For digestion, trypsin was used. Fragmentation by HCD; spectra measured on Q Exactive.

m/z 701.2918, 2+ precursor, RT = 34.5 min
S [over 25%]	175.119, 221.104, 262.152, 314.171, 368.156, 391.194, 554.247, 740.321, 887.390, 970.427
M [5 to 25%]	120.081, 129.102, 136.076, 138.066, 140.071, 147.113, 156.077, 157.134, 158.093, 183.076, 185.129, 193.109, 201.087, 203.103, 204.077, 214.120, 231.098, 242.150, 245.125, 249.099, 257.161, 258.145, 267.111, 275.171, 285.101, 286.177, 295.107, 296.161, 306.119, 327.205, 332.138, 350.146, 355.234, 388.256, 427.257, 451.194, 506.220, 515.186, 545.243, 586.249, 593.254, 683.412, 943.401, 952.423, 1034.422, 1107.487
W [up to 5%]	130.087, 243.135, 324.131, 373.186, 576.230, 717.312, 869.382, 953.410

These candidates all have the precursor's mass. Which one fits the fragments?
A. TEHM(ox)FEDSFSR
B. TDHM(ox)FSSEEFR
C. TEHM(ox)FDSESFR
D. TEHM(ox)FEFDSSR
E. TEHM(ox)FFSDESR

E fits best. Matched b and y ions by option: 9 for A, 2 for B, 8 for C, 9 for D and 11 for E.

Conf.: 0.99
Interpreted peaks:
970.427,y8-CH4SO
887.390,y7
262.152,y2
368.156,b3
391.194,y3
740.321,y6
554.247,y9-CH4SO++
175.119,y1
593.254,y5
350.146,b3-H2O
285.101,internal-HM(ox)
203.103,a2
249.099,internal-EH-H2O
586.249,y9++
1107.487,y9-CH4SO
1034.422,y8
267.111,internal-EH
158.093,y1-NH3
120.081,Imm-F
245.125,y2-NH3
451.194,b4-CH4SO
506.220,y4
231.098,b2
869.382,y7-H2O
373.186,y3-H2O
576.230,y5-NH3